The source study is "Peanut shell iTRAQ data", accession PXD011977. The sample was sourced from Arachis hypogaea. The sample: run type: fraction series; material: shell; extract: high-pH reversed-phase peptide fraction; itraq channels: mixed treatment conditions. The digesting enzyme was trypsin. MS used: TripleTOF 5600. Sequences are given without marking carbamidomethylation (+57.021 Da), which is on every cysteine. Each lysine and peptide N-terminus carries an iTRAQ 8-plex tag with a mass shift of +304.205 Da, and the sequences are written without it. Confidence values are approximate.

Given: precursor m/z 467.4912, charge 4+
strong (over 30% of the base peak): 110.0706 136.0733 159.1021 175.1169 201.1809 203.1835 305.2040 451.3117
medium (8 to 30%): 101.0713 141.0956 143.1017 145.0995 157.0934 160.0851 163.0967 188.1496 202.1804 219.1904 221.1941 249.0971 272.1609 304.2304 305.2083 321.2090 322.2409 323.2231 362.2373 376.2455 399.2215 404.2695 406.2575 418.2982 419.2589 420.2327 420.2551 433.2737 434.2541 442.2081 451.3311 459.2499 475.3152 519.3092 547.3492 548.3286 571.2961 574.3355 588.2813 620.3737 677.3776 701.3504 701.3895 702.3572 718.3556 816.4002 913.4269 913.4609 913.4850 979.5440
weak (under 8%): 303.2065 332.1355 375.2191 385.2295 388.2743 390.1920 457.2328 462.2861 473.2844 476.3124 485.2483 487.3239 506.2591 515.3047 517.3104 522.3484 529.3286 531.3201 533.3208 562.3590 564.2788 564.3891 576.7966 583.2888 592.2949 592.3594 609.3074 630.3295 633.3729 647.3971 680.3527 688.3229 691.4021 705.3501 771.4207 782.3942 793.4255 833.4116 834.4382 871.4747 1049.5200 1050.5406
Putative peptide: QGNNVHPDLEHFR, probability 0.99
PTMs: only the fixed ones | Theoretical neutral mass: 1865.9439 Da | Precursor mass error: -4.4 ppm | Bond coverage: 7 of 12 | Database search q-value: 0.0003 | From protein: PI31 proteasome regulator N-terminal domain-containing protein (Ahy_B02g060867, A0A445AJK6) | Location: 285-297 | Taxon: Arachis hypogaea | Order not shown by the fragments: G2-H6, H11-F12
Peak labels:
Q immonium 101.0713
H immonium 110.0706
y1+ 175.1169
b1+ 433.2737
y7++ 457.2328
y3+ 459.2499
y4+ 588.2813
b4-NH3+ 701.3504
y5+ 701.3895
y6+ 816.4002
y7+ 913.4609